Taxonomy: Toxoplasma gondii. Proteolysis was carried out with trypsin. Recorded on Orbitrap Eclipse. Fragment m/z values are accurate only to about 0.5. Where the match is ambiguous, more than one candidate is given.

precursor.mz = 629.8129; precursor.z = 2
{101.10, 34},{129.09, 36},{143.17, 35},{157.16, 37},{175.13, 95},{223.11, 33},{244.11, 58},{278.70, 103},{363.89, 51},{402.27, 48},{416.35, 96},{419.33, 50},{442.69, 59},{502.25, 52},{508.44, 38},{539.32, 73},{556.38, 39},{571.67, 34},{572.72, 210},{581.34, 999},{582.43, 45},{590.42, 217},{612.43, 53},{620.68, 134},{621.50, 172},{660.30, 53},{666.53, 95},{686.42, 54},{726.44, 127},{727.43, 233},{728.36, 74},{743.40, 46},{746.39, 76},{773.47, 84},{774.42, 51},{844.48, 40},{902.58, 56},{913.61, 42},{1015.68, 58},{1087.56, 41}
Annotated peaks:
175.13: y(1)
402.27: y(3)
539.32: y(4)
686.42: y(5)
773.47: y(6)
902.58: y(7)
1015.68: y(8)
508.44: y(8)++
244.11: b(2)
157.16: y(1)-H2O
556.38: b(5)-NH3
101.10: a(1)
620.68: parent-H2O++
774.42: y(6) M+1
Suggested sequence: QDLESFHQVR
Conf.: secure
Molecular formula: C54H83N17O18
Share of listed intensity explained: 22%
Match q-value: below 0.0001
Source protein: Uncharacterized protein (TGME49_225340, S8EUD9)
Protein's organism: Toxoplasma gondii
Neutral mass: 1257.611 Da
Residues whose order the peaks leave open: Q1-D2, Q8-V9